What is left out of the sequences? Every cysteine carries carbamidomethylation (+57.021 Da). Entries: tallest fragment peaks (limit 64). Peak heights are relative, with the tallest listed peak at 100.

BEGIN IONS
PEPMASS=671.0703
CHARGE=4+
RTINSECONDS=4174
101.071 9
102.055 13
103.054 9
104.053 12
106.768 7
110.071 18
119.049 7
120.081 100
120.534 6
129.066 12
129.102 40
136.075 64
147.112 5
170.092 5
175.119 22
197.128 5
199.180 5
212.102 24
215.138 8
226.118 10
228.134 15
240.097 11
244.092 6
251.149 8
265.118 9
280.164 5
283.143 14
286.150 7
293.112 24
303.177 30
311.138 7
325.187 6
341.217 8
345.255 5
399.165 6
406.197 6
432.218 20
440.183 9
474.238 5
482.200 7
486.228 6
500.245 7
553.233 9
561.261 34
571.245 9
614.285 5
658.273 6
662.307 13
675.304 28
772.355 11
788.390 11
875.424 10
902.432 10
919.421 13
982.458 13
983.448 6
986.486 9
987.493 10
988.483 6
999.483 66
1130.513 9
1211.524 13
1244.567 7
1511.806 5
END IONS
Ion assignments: 175.119 = y1 +R | 303.177 = y2 +Q | 432.218 = y3 +E | 561.261 = y4 +E | 675.304 = y5 +N | 788.390 = y6 +L | 902.432 = y7 +N | 999.483 = y8 +P | 500.245 = y8^2+ | 1130.513 = y9 +M | 1244.567 = y10 +N | 486.228 = b4 | 614.285 = b5 +Q | 772.355 = b7 +SA | 919.421 = b8 +F | 1211.524 = b10 +YE | 286.150 = y2-NH3 | 658.273 = y5-NH3 | 982.458 = y8-NH3 | 226.118 = b2-NH3 | 212.102 = internal PN | 228.134 = internal LN | 244.092 = internal DQ | 265.118 = internal YE-CO | 283.143 = internal FY-CO | 293.112 = internal YE | 311.138 = internal FY | 325.187 = internal PNL | 341.217 = internal ILN | 406.197 = internal YEI | 440.183 = internal FYE | 101.071 = Imm-Q | 102.055 = Imm-E | 104.053 = Imm-M | 120.081 = Imm-F | 136.075 = Imm-Y
Best candidate: NKDQQSAFYEILNMPNLNEEQR (98%)
Modifications: none; Calculated monoisotopic mass: 2680.2551 Da; Intensity explained: 72%; Backbone bonds with an ion: 15 of 21; Protein's organism: Staphylococcus aureus; Specificity: one end was not made by the enzyme

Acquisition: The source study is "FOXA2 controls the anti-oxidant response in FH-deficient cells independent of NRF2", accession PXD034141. The sample was prepared from Mus musculus. Sample details: strain: Fh1-/- clone 1 cell line; material: cells; genotype: Fh1 knockout; time: 48 hours culture; extract: RIME immunoprecipitation, on-bead tryptic digest. The digest was prepared with trypsin. MS instrument: Q Exactive HF | fragmentation: HCD.